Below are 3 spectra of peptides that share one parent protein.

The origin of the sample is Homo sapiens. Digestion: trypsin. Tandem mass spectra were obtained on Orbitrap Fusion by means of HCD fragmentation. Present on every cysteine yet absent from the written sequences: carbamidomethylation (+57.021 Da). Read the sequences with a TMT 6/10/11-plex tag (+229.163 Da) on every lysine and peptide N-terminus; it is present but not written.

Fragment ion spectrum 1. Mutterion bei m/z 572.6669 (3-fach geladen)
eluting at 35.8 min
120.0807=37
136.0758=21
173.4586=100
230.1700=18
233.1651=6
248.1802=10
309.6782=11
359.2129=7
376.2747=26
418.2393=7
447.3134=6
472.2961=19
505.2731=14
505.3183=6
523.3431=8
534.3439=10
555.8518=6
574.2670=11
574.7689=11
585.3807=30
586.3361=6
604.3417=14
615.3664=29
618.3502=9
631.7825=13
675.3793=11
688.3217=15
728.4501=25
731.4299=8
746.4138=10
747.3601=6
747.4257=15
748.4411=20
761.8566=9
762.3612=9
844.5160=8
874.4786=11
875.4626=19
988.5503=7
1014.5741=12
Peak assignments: 418.2393 [y4], 505.2731 [y5 +S], 604.3417 [y6 +V], 675.3793 [y7 +A], 746.4138 [y8 +A], 875.4626 [y9 +E], 988.5503 [y10 +L], 615.3664 [b4], 728.4501 [b5 +I], 586.3361 [y6-H2O], 230.1700 [tag ion]
What it could be:
#1 SLGQILEAAVSVGSR, 0.99

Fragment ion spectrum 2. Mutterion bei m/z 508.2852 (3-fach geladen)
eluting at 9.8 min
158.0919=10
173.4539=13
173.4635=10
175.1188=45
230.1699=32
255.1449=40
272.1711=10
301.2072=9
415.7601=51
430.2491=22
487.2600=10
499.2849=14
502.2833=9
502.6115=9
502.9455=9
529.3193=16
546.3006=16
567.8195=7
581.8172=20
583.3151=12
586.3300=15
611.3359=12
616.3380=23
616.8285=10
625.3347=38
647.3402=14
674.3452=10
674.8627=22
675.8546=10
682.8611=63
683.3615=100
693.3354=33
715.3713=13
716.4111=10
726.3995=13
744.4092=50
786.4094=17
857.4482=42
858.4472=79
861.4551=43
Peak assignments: 175.1188 [y1 +R], 693.3354 [y6], 583.3151 [y8^2+ +KD], 415.7601 [b3^2+ +QKD], 546.3006 [b5^2+ +TC], 581.8172 [b6^2+ +A], 625.3347 [b7^2+ +S], 674.8627 [b8^2+ +V], 158.0919 [y1-NH3], 502.2833 [p-H2O^3+], 502.6115 [p-NH3^3+], 230.1699 [tag ion], 502.9455 [p-NH3^3+ iso1]
What it could be:
#1 QKDTCASVR, 0.99

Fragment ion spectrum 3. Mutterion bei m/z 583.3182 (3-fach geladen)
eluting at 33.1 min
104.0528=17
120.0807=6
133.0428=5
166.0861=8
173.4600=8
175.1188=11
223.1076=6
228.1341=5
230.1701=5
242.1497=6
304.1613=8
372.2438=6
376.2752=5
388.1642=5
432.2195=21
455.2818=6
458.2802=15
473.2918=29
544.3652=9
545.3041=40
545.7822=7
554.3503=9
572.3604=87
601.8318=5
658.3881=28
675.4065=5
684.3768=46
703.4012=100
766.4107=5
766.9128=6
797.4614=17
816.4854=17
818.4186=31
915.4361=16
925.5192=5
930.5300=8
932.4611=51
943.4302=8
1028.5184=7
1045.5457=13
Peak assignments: 175.1188 [y1 +R], 304.1613 [y2 +E], 432.2195 [y3 +Q], 545.3041 [y4 +L], 658.3881 [y5 +L], 818.4186 [y6 +C], 932.4611 [y7 +N], 1045.5457 [y8 +I], 372.2438 [b2 +AA], 473.2918 [b3 +T], 572.3604 [b4 +V], 703.4012 [b5 +M], 816.4854 [b6 +I], 930.5300 [b7 +N], 915.4361 [y7-NH3], 1028.5184 [y8-NH3], 455.2818 [b3-H2O], 554.3503 [b4-H2O], 544.3652 [a4], 675.4065 [a5], 228.1341 [internal-IN], 242.1497 [internal-LQ], 388.1642 [internal-INC], 104.0528 [immonium M], 133.0428 [immonium C(cam)], 230.1701 [tag ion]
What it could be:
#1 AATVMINCLLQER, 0.99

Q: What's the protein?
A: Maestro heat-like repeat-containing protein family member 1 (MROH1, Q8NDA8).